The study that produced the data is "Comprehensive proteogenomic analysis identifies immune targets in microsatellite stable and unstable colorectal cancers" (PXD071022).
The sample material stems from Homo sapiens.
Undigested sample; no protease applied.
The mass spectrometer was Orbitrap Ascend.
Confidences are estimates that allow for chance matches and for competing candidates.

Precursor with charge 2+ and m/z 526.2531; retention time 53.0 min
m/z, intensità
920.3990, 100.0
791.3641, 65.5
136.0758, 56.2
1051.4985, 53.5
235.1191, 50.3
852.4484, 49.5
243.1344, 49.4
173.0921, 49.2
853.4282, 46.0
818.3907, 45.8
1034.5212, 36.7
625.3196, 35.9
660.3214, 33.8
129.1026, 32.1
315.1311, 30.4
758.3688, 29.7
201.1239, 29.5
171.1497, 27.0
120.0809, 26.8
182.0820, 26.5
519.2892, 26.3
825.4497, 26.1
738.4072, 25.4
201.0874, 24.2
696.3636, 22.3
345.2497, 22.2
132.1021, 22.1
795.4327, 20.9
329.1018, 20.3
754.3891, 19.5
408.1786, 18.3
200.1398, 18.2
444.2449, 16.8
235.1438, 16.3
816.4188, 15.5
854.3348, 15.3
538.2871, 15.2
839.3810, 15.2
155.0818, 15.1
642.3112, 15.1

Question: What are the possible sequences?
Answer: KEVSESMEL (0.99)

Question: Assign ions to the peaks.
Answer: 132.1021 y1; 243.1344 y2-H2O; 444.2449 b4; 642.3112 b6-H2O; 660.3214 b6; 791.3641 b7; 920.3990 b8; 1051.4985 p

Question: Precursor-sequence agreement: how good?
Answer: We calculate m/z 526.2524, so the error is +1.3 ppm.

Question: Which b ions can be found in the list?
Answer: b4, b6, b7 and b8.

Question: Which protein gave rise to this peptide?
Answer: Eukaryotic translation initiation factor 5B (EIF5B, O60841), residues 461 to 469.

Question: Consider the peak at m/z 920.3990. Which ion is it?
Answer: m/z 920.3990 = b8; the first 8 residues (KEVSESME), charge 1+.